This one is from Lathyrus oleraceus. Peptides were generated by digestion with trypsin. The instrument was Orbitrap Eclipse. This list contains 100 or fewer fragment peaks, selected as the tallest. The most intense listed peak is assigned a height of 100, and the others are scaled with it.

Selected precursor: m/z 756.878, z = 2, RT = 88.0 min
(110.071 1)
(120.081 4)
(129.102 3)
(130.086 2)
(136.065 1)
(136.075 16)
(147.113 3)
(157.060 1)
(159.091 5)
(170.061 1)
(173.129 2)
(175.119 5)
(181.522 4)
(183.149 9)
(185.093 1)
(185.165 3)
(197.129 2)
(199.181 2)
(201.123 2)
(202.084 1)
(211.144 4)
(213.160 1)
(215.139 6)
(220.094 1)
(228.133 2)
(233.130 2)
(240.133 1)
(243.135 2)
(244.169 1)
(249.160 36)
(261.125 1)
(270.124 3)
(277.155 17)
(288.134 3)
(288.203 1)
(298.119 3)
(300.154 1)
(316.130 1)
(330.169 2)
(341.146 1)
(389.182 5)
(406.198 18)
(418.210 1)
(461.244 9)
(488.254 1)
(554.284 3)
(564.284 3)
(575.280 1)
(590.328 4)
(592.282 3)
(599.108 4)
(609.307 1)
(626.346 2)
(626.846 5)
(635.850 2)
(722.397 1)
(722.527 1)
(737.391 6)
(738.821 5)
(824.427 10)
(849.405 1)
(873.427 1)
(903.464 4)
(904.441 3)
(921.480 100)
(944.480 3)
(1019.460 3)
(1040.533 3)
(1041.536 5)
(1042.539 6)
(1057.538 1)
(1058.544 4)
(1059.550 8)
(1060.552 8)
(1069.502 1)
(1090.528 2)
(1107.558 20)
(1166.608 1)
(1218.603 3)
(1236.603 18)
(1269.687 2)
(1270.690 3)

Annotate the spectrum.
120.081 [Imm-F], 136.075 [Imm-Y], 159.091 [Imm-W], 175.119 [y1], 185.093 [int. PS], 197.129 [int. TL-H2O], 202.084 [int. SN], 215.139 [int. TL], 243.135 [int. IE], 249.160 [a2], 277.155 [b2], 288.134 [int. EW-CO], 288.203 [y2], 298.119 [int. EW-H2O], 316.130 [int. EW], 406.198 [b3], 461.244 [y8(2+)], 554.284 [y9(2+)], 564.284 [a4], 590.328 [y5], 592.282 [b4], 737.391 [y6], 824.427 [y7], 903.464 [y8-H2O], 921.480 [y8], 1090.528 [y9-NH3], 1107.558 [y9], 1236.603 [y10]

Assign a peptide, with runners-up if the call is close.
YIEWPSFSNTLR, very high, 99%

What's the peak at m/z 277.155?
Peak m/z 277.155 -> b2: the first 2 residues (YI), charge 1+.

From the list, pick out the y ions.
y1, y2, y5, y6, y7, y8, y9 and y10.

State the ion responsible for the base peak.
Peak at m/z 921.480, assigned y8: the last 8 residues (PSFSNTLR), charge 1+.

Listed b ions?
b2, b3 and b4.